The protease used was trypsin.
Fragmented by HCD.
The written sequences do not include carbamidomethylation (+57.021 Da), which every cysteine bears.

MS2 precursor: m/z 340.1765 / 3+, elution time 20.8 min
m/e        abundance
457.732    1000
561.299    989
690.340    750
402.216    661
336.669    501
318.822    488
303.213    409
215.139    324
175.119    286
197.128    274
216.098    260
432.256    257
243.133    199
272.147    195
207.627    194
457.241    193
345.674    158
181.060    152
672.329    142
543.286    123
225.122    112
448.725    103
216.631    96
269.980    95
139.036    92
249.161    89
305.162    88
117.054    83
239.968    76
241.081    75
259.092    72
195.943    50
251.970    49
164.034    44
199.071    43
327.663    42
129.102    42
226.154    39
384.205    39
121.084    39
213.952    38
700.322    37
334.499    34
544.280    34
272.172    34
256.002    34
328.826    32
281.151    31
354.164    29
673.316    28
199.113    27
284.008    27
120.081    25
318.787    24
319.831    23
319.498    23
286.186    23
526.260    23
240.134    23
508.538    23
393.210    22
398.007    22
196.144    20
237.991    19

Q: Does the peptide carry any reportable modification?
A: Negative.

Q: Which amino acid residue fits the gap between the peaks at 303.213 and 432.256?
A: The peaks are 129.043 apart, matching glutamate (E) with residue mass 129.043.

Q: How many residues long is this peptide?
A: Length: 8 residues.

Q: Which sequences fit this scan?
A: SQLEEEKR
P(correct): 99%

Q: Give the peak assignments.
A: 175.12 -> y1, 303.21 -> y2, 432.26 -> y3, 216.63 -> y3^2, 561.30 -> y4, 281.15 -> y4^2, 690.34 -> y5, 345.67 -> y5^2, 402.22 -> y6^2, 216.10 -> b2, 286.19 -> y2-NH3, 207.63 -> y3-H2O^2, 543.29 -> y4-H2O, 272.15 -> y4-H2O^2, 672.33 -> y5-H2O, 673.32 -> y5-NH3, 336.67 -> y5-H2O^2, 393.21 -> y6-H2O^2, 457.24 -> y7-H2O^2, 457.73 -> y7-NH3^2, 199.07 -> b2-NH3, 334.50 -> prec-NH3^3, 215.14 -> internal LE-CO, 225.12 -> internal LE-H2O, 241.08 -> internal EE-H2O, 243.13 -> internal LE, 259.09 -> internal EE

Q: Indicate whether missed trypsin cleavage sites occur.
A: 1 altogether: after K7.

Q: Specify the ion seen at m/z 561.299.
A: What appears at m/z 561.299 is y4, namely the last 4 residues (EEKR), charge 1+.

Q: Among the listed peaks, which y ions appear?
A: y1, y2, y3, y4, y5 and y6.

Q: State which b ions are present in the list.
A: b2.